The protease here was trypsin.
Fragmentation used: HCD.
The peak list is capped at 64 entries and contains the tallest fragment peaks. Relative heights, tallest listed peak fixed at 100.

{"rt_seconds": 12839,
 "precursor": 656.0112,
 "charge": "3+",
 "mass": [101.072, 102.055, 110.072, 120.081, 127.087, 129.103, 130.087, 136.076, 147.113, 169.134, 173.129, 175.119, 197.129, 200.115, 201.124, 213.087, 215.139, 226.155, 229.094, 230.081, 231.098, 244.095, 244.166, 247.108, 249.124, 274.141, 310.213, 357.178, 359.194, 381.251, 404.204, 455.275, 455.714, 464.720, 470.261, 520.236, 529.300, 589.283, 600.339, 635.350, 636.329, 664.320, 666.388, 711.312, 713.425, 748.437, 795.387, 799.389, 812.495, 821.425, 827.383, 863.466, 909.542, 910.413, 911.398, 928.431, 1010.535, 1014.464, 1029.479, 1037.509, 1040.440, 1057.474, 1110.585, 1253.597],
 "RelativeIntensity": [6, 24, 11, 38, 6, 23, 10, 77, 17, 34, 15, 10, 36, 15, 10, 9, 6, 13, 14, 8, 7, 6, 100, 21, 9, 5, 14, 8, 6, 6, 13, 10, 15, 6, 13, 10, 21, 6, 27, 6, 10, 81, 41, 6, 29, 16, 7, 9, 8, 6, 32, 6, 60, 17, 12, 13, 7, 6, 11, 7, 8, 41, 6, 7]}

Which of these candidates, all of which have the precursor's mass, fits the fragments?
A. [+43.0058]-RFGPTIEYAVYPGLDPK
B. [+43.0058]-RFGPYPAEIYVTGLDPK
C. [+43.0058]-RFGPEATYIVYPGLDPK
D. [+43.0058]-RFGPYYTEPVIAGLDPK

D, peptide [+43.0058]-RFGPYYTEPVIAGLDPK.

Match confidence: firm, 99%
Ion assignments:
* 102.055 = imm. E
* 120.081 = imm. F
* 129.103 = y1-H2O
* 130.087 = y1-NH3
* 136.076 = imm. Y
* 147.113 = y1
* 169.134 = int. PV-CO
* 197.129 = int. PV
* 200.115 = b1
* 213.087 = int. DP
* 226.155 = y2-H2O
* 231.098 = int. TE
* 244.166 = y2
* 310.213 = int. PVI
* 357.178 = int. AGLD
* 359.194 = y3
* 381.251 = int. PVIA
* 404.204 = b3
* 455.275 = y9^2
* 455.714 = b7-H2O^2
* 464.720 = b7^2
* 520.236 = b8-H2O^2
* 529.300 = y5
* 600.339 = y6
* 636.329 = a5
* 664.320 = b5
* 713.425 = y7
* 799.389 = a6
* 812.495 = y8
* 827.383 = b6
* 909.542 = y9
* 911.398 = b7-NH3
* 928.431 = b7
* 1029.479 = a8
* 1040.440 = b8-NH3
* 1057.474 = b8
* 1253.597 = b10